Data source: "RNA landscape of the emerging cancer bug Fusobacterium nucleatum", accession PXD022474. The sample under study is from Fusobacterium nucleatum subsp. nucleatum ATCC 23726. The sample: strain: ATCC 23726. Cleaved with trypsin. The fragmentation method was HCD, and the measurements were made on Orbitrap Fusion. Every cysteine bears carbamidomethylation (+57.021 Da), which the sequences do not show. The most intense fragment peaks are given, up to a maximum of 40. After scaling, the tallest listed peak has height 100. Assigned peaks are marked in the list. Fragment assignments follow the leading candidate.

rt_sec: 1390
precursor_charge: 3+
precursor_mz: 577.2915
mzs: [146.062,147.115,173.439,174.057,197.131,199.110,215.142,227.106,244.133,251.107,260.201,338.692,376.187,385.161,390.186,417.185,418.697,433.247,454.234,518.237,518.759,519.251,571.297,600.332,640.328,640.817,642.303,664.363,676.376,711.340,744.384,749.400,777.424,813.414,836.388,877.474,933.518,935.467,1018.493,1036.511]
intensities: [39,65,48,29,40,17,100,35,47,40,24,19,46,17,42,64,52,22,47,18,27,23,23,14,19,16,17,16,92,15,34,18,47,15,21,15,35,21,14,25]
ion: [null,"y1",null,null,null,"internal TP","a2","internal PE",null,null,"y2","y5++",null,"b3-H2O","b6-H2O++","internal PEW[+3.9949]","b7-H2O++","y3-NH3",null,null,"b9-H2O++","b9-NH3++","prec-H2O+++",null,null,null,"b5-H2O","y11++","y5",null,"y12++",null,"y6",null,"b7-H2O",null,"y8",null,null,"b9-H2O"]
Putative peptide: ELCKEHGVTPEW[+3.9949]IK - fairly confident
Formula: C76H120N20O24S; Precursor mass error: +1.2 ppm; Bond coverage: 7 of 13; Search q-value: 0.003; Protein's organism: Fusobacterium nucleatum; Measured neutral mass: 1728.853 Da; Residues the ladder does not order: E1-L2, K4-H6, G7-V8, P10-W12